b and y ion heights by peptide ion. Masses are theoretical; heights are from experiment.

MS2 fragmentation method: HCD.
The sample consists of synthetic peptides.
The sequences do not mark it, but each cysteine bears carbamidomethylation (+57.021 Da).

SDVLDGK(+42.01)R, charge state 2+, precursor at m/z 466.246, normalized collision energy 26
175.1190 4 y1
203.0663 24 b2
302.1347 44 b3
315.6821 3 y5^2
345.2245 2 y2
365.2163 7 y6^2
402.2459 35 y3
415.2187 4 b4
517.2729 89 y4
530.2457 1 b5
630.3569 100 y5
729.4254 27 y6
844.4523 2 y7

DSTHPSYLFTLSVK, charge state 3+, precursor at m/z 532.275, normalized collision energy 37
147.1128 53 y1
203.0663 7 b2
246.1812 30 y2
274.1761 3 y5^2
333.2133 69 y3
347.7103 3 y6^2
441.1729 74 b4
446.2973 56 y4
538.2256 6 b5
547.3450 97 y5
625.2576 36 b6
694.4134 100 y6
788.3210 69 b7
807.4974 16 y7
901.4050 33 b8
970.5608 3 y8
1048.4734 3 b9
1057.5928 4 y9
1154.6456 9 y10

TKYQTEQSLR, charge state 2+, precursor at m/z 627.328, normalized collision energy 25
175.1190 7 y1
230.1499 61 b2
288.2030 2 y2
375.2350 5 y3
393.2133 18 b3
503.2936 8 y4
512.7565 5 y8^2
521.2719 6 b4
576.8040 15 y9^2
622.3195 3 b5
632.3362 11 y5
733.3839 26 y6
751.3621 3 b6
861.4424 30 y7
879.4207 2 b7
966.4527 1 b8
1024.5059 100 y8
1079.5367 3 b9

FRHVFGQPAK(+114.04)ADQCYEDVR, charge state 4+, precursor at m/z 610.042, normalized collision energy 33
175.1190 24 y1
270.6557 17 b4^2
274.1874 100 y2
304.1768 11 b2
344.1899 17 b5^2
372.7007 15 b6^2
389.2143 18 y3
436.7299 75 b7^2
441.2357 54 b3
490.2530 6 b12^3
518.2569 52 y4
540.3041 58 b4
681.3203 67 y5
687.3726 19 b5
699.3093 17 y10^2
734.8279 14 y11^2
744.3940 50 b6
783.3543 78 y12^2
841.3509 50 y6
872.4526 61 b7
969.4095 21 y7
1084.4364 19 y8
1155.4735 41 y9

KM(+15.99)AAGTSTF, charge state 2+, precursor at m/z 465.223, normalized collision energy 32
166.0863 100 y1
267.1339 32 y2
276.1376 4 b2
347.1747 4 b3
418.2119 6 b4
475.2333 9 b5
576.2810 17 b6
663.3130 15 b7
764.3607 11 b8

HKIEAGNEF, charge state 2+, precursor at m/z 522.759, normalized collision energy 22
166.0863 15 y1
266.1612 5 b2
295.1288 5 y2
375.6983 4 b7^2
379.2452 2 b3
440.2196 100 b8^2
466.1932 2 y4
508.2878 7 b4
537.2303 5 y5
579.3250 6 b5
636.3464 6 b6
666.2729 2 y6
750.3893 15 b7
779.3570 6 y7
879.4319 18 b8
907.4520 5 y8

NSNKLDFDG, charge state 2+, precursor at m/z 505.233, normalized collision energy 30
191.0663 100 y2
202.0822 51 b2
316.1252 8 b3
336.6692 6 b6^2
338.1347 12 y3
444.2201 7 b4
467.7169 8 b8^2
557.3042 18 b5
566.2457 5 y5
672.3311 59 b6
694.3406 24 y6
808.3835 38 y7
819.3995 17 b7
895.4156 23 y8

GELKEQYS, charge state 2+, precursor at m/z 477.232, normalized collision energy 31
106.0499 91 y1
187.0713 100 b2
269.1132 56 y2
557.2930 32 b5
654.3093 23 y5
685.3515 85 b6
767.3934 51 y6

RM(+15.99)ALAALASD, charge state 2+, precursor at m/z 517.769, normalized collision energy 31
134.0448 15 y1
221.0768 99 y2
280.1547 3 b5^2
292.1139 14 y3
315.6732 26 b6^2
372.2153 42 b7^2
405.1980 2 y4
407.7338 11 b8^2
451.2498 5 b9^2
488.2650 4 b4
559.3021 14 b5
630.3392 100 b6
743.4233 94 b7
814.4604 65 b8
901.4924 2 b9

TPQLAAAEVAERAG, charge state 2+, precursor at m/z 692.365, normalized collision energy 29
199.1077 16 b2
303.1775 9 y3
327.1663 26 b3
432.2201 7 y4
440.2504 39 b4
503.2572 22 y5
511.2875 28 b5
582.3246 13 b6
593.3148 6 y12^2
602.3256 23 y6
619.3304 9 b12^2
641.8411 44 y13^2
653.3617 6 b7
654.8489 7 b13^2
731.3682 31 y7
782.4043 4 b8
802.4053 53 y8
873.4424 77 y9
881.4727 3 b9
944.4796 100 y10
1057.5636 45 y11
1185.6222 21 y12
1282.6750 1 y13

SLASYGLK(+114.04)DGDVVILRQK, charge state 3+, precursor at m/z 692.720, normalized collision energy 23
147.1128 2 y1
201.1234 23 b2
272.1605 13 b3
329.2239 1 y5^2
359.1925 6 b4
378.7581 2 y6^2
428.2924 2 y7^2
431.2725 2 y3
514.3166 4 y9^2
522.2559 2 b5
544.3566 4 y4
571.8300 4 y10^2
657.4406 4 y5
660.8251 2 b12^2
692.3614 100 b7
749.4410 7 y12^2
756.5090 5 y6
777.9517 48 y13^2
823.4434 2 b15^2
859.4834 30 y14^2
902.9995 49 y15^2
938.5180 71 y16^2
1027.6259 2 y9
1221.5746 2 b11